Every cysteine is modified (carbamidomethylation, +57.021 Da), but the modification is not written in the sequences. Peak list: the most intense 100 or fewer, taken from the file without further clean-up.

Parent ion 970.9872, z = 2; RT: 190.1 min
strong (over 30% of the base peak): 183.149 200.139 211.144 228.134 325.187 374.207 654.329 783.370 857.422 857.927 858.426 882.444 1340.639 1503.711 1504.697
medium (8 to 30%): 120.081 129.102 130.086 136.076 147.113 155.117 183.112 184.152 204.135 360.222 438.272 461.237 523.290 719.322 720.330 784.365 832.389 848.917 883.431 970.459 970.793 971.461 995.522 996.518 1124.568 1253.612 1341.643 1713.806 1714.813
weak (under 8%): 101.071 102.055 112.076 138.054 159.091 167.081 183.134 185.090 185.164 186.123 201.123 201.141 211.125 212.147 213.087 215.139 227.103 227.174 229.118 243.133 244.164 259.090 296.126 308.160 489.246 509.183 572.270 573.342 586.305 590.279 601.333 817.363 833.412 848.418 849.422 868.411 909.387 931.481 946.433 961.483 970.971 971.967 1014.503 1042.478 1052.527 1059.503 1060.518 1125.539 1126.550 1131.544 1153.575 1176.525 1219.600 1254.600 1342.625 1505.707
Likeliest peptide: NLPIYSEN[Deamidated]IIEMYRGK [90%]
Calculated monoisotopic mass: 1939.9713 Da | Mass error: -5.9 ppm | Intensity explained: 65% | Order taken from the database: N1-L2, N8-I10, Y13-R14
Peak identities:
102.06	immonium E
129.10	y1-H2O
130.09	y1-NH3
136.08	immonium Y
147.11	y1
183.15	internal-LP-CO
184.15	internal-LP-CO 13C
186.12	y2-H2O
200.14	a2
201.12	internal-N[Deamidated]I-CO
201.14	a2 13C
204.14	y2
211.14	internal-LP
212.15	internal-LP 13C
215.14	internal-IE-CO
227.17	internal-II
228.13	b2
229.12	internal-N[Deamidated]I
243.13	internal-IE
308.16	b3-NH3
325.19	b3
374.21	internal-PIY
438.27	b4
461.24	internal-PIYS
523.29	y4
590.28	internal-PIYSE
601.33	b5
654.33	y5
783.37	y6
848.42	y14-H2O²⁺
848.92	y14-NH3²⁺
849.42	y14-NH3²⁺ 13C
857.42	y14²⁺
857.93	y14²⁺ 13C
858.43	y14²⁺ 13C2
1124.57	y9
1253.61	y10
1340.64	y11
1341.64	y11 13C
1503.71	y12

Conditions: Source species: Homo sapiens. The sample: material: colorectal tissue, microdissected cells (FFPE); clinical group: adenoma. Digestion protease: trypsin. Fragmentation method: HCD.